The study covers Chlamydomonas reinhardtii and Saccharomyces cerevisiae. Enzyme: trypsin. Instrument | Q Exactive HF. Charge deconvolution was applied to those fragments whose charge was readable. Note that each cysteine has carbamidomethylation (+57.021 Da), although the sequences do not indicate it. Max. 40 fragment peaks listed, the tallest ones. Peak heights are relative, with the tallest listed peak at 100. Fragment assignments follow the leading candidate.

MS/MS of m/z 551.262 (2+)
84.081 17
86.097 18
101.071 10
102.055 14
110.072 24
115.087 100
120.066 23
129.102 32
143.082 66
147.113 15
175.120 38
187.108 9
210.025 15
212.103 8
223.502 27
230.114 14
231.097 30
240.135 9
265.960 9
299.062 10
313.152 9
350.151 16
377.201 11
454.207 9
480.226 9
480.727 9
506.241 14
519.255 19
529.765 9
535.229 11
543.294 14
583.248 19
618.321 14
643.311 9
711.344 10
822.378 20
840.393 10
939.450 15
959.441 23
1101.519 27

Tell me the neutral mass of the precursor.
1100.509 Da = 2 × (m/z − 1.00728).

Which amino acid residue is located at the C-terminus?
Threonine, i.e. T.

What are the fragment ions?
{"84.081": "immonium K-NH3", "101.071": "immonium Q", "102.055": "y_1-H2O", "110.072": "immonium H", "115.087": "a_1", "120.066": "y_1", "143.082": "b_1", "212.103": "b_2-H2O", "230.114": "b_2", "231.097": "y_2-H2O", "313.152": "b_3-H2O", "377.201": "y_3", "454.207": "int. STQH", "480.226": "y_8++", "480.727": "y_8++ isotope", "506.241": "y_4", "643.311": "y_5", "959.441": "y_8", "1101.519": "parent"}

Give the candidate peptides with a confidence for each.
#1 (+43.01)-VSTQHEKET [90%]

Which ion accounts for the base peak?
The peak at m/z 115.087 comes from a_1, that is, the first residue (V), charge 1+, minus CO.

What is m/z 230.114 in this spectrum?
You are looking at b_2 at m/z 230.114, which corresponds to the first 2 residues (VS), charge 1+.

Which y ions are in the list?
y1, y3, y4, y5 and y8.